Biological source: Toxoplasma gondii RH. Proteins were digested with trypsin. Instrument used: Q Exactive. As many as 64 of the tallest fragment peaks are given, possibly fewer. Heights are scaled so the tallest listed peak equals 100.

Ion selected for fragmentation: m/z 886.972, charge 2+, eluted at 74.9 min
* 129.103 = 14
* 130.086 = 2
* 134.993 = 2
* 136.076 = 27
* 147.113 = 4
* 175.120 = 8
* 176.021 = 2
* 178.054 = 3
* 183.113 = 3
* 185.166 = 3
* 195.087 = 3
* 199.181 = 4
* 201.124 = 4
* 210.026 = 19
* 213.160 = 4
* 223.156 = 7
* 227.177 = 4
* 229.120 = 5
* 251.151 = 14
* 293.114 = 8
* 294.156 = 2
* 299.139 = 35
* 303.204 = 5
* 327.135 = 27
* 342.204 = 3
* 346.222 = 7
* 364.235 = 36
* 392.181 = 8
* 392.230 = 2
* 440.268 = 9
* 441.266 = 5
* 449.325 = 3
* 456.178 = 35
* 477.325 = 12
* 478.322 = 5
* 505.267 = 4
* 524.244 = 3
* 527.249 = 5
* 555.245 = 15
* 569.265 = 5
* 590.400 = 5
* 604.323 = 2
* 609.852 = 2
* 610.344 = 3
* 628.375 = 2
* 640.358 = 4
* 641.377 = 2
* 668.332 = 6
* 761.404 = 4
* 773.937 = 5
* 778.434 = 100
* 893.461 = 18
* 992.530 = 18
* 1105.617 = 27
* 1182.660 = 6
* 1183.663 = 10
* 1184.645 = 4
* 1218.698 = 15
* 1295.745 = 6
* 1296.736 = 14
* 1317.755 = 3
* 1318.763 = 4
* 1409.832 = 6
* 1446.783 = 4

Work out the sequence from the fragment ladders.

Precursor at m/z 886.972 and 2+, hence neutral mass 1771.929 Da.

y ladder, starting at 19.018 for water plus a proton, read from the C-terminus:
y1 175.120: +156.102 = R
y(n) 610.344: +435.224 = a gap, not read here
y(n) 778.434: +168.090 = tentatively A + P, order unknown
y(n) 893.461: +115.027 = D
y(n) 992.530: +99.069 = V
y(n) 1105.617: +113.087 = L/I
y(n) 1218.698: +113.081 = L/I
y(n) 1317.755: +99.057 = V
Mass difference, last y ion to MH+: 455.18 = a gap, not read here

In the b series, reading runs from the N-terminus and begins at a proton (1.007):
b2 327.135: +326.128 = possibly Y + Y
b3 456.178: +129.043 = E
b4 555.245: +99.067 = V
b5 668.332: +113.087 = L/I

Combined: (326.128 Da)EVLLVD(168.090 Da)(435.224 Da)R. These steps give only the mass of each gap. Any L could be I.

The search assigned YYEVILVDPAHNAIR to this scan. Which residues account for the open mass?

YY accounts for the 326.128 gap (calc. 326.127).
PA accounts for the 168.090 gap (calc. 168.090).
HNAI accounts for the 435.224 gap (calc. 435.223).
Total: 1771.926 Da calculated, 1771.929 Da from the precursor.

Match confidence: 99%
Peak assignments:
175.120 → y1
610.344 → y5
778.434 → y7
893.461 → y8
992.530 → y9
1105.617 → y10
1218.698 → y11
609.852 → y11(2+)
1317.755 → y12
327.135 → b2
456.178 → b3
555.245 → b4
668.332 → b5
761.404 → y7-NH3
299.139 → a2
527.249 → a4
185.166 → internal-VI-CO
199.181 → internal-IL-CO
201.124 → internal-EV-CO
213.160 → internal-VI
227.177 → internal-IL
229.120 → internal-EV
293.114 → internal-YE
342.204 → internal-EVI
392.181 → internal-YEV
505.267 → internal-YEVI
604.323 → internal-PAHNAI
136.076 → imm. Y
1318.763 → y12 13C